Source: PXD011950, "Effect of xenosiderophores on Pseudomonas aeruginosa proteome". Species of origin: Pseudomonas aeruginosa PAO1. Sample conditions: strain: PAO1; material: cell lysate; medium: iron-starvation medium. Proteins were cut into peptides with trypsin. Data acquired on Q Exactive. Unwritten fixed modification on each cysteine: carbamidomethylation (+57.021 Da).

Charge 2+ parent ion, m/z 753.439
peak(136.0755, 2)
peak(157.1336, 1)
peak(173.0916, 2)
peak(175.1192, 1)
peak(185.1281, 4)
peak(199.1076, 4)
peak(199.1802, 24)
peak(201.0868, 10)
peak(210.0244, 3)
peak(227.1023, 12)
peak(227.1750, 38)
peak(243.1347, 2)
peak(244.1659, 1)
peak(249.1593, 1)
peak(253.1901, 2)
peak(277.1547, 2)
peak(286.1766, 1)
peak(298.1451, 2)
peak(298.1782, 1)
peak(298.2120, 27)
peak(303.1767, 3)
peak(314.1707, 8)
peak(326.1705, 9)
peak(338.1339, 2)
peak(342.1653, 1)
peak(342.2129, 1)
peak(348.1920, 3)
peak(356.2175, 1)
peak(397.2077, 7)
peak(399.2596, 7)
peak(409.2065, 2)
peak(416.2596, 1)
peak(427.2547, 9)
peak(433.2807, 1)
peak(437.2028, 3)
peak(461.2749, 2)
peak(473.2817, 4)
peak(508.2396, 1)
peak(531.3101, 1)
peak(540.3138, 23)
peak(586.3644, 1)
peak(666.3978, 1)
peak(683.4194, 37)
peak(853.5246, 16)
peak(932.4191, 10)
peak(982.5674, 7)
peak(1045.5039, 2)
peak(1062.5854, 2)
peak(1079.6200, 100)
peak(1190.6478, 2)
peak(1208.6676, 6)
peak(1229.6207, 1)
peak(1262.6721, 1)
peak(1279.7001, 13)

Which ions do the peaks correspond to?
157.13: LA-CO internal
173.09: AE-CO internal
175.12: y1
185.13: LA internal
199.11: EP-CO internal
199.18: a2
201.09: AE internal
227.10: EP internal
227.18: b2
298.21: b3
303.18: y3
314.17: LAE internal
326.17: PEV internal
342.21: y7^2+
397.21: PEVA internal
399.26: a4
416.26: y4
427.25: b4
473.28: y5
531.31: y11-H2O^2+
540.31: y11^2+
586.36: y6
666.40: y7-NH3
683.42: y7
853.52: y9
982.57: y10
1062.59: y11-NH3
1079.62: y11
1190.65: y12-H2O
1208.67: y12
1262.67: y13-NH3
1279.70: y13

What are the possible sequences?
LLAEPEVAPIGLGAR, probability 99%
Likely interfering peptide: YLALLPYTDSHGR (2+, m/z 753.39): b2 277.15, b3 348.19, b4 461.27, y8 932.42, y9 1045.50, y11 1229.62